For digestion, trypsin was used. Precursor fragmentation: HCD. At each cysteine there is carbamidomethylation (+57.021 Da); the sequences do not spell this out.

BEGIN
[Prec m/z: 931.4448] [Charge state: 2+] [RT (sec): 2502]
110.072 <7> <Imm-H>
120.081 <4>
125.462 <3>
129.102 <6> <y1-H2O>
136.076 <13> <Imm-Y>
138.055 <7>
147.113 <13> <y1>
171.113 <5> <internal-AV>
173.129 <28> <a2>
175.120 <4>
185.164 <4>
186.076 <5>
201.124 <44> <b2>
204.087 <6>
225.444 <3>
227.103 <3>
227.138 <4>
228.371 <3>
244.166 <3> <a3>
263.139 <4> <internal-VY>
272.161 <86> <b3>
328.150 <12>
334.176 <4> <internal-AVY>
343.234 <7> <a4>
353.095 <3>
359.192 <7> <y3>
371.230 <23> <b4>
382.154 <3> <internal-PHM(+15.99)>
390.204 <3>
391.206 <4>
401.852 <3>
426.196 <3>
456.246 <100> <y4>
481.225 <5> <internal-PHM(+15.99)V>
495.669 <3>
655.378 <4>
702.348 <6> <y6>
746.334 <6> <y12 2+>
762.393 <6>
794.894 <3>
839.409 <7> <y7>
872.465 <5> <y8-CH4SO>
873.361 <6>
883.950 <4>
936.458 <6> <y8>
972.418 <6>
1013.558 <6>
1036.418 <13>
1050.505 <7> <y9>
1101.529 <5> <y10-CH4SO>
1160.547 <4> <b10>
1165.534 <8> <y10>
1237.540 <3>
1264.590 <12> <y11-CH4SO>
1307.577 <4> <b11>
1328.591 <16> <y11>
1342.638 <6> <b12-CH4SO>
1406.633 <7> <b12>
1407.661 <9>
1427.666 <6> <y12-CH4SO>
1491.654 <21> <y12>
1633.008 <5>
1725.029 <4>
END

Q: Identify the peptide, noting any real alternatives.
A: SIAVYYDNPHM(+15.99)VPPDK (99%)

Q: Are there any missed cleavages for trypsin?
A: Count: 0.

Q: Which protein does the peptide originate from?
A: Testis-expressed protein 264 (TEX264, Q9Y6I9), residues 76 to 91.

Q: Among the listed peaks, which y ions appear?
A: y1, y3, y4, y6, y7, y8, y9, y10, y11 and y12.

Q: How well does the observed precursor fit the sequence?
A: Referenced to the computed m/z of 931.4431, the error is +1.8 ppm.